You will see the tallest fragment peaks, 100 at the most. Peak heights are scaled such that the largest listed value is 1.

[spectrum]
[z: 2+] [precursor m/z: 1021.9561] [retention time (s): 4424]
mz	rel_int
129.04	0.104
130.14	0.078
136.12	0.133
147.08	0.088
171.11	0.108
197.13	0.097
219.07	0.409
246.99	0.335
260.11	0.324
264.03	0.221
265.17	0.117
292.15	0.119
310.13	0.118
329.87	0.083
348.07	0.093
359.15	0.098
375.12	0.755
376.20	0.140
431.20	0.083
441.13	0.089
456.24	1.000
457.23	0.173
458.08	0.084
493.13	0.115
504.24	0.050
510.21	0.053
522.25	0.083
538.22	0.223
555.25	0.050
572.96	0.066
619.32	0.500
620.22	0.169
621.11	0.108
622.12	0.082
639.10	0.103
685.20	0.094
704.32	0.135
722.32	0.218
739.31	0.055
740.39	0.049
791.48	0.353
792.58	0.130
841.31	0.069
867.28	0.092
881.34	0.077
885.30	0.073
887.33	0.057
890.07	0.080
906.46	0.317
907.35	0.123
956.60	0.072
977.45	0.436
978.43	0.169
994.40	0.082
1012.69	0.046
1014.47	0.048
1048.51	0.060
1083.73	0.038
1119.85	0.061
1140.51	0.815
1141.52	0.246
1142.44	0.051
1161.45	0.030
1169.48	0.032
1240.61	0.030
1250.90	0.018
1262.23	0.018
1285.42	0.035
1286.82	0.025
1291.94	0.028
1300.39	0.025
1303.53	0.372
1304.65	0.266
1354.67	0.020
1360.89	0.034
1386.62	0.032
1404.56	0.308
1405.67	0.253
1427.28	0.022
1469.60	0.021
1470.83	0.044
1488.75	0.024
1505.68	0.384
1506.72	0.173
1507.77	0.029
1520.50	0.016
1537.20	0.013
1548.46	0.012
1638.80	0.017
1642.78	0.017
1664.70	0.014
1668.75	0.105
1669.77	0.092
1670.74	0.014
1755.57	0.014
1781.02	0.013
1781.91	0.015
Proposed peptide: DMQYTTYYADGDYPVIK [firm]
Modified residues: none
Formula: C93H131N19O31S
Intensity explained: 74%
Cleavages seen: 14 of 16
Measured neutral mass: 2041.898 Da
Stretches of unproven order: D1-M2, G11-D12
Peak assignments: y1-H2O (129.04); imm Y (136.12); y1 (147.08); a2 (219.07); b2 (246.99); y2 (260.11); y3 (359.15); b3 (375.12); b3 iso1 (376.20); y4 (456.24); y4 iso1 (457.23); a4 (510.21); b4 (538.22); y5 (619.32); y5 iso1 (620.22); b5 (639.10); b6-H2O (722.32); y7 (791.48); y7 iso1 (792.58); b7-H2O (885.30); y15-H2O 2+ (890.07); y8 (906.46); y8 iso1 (907.35); y9 (977.45); y9 iso1 (978.43); y10 (1140.51); y10 iso1 (1141.52); y11-H2O (1285.42); y11 (1303.53); y11 iso1 (1304.65); y12-H2O (1386.62); y12 (1404.56); y12 iso1 (1405.67); y13-NH3 (1488.75); y13 (1505.68); y13 iso1 (1506.72); y14 (1668.75); y14 iso1 (1669.77)

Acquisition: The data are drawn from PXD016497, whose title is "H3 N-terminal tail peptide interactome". The origin of the sample is Xenopus laevis. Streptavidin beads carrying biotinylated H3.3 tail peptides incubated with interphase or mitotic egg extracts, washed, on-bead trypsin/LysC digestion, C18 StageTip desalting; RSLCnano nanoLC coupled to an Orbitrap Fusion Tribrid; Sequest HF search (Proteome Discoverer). Digestion protease: trypsin. Precursors were fragmented using HCD. Fragment m/z values are accurate only to about 0.5.